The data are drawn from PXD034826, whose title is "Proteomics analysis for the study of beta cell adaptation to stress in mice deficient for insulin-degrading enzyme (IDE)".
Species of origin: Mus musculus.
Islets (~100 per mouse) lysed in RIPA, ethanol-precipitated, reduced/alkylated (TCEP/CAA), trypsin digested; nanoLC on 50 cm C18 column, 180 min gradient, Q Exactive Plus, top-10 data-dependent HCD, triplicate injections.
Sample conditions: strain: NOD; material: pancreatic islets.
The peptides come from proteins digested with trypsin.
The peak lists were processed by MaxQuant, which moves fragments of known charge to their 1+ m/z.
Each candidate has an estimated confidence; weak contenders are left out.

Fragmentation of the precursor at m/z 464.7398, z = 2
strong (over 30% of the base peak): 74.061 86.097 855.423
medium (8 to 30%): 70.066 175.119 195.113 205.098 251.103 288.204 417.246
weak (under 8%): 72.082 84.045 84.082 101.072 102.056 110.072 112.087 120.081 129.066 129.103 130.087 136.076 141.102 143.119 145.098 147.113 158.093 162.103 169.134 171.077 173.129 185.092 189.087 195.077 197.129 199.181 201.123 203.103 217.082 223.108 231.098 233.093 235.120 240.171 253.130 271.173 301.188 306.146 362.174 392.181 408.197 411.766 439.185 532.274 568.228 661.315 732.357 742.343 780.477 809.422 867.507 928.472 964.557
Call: [Carbamidomethyl]-IPDEELR [60%]
Neutral mass: 927.465 Da
Labelled peaks: y(1) = 175.119, y(2) = 288.204, y(3) = 417.246, y(5) = 661.315, y(1)-NH3 = 158.093, y(2)-NH3 = 271.173, a(1) = 143.119, a(2) = 240.171, precursor = 928.472, Imm-P = 70.066, Imm-E-H2O = 84.045, Imm-L/I = 86.097, Imm-E = 102.056, Imm-R-NH3 = 112.087